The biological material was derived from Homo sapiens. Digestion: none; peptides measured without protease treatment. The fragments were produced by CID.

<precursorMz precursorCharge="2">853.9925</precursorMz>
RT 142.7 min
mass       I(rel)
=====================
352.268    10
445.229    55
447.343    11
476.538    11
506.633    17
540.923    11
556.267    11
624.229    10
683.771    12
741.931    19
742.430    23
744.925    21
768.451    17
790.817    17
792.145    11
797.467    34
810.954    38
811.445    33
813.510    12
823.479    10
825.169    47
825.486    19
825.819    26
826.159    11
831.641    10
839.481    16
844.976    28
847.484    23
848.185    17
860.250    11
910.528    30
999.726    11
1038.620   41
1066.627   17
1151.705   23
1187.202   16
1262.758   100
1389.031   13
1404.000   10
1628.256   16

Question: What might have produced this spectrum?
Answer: (pyro)-QLPAYLKRLPVPESI
ID confidence: secure, 99%
Also possible: -

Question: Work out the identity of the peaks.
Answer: 445.23 -> y4; 556.27 -> b5; 741.93 -> y13++; 742.43 -> y13++ iso1; 744.93 -> b13++; 844.98 -> parent-H2O++; 910.53 -> y8; 1038.62 -> y9; 1066.63 -> b9; 1151.71 -> y10; 1262.76 -> b11

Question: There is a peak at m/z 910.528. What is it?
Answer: You are looking at y8 at m/z 910.528, which corresponds to the last 8 residues (RLPVPESI), charge 1+.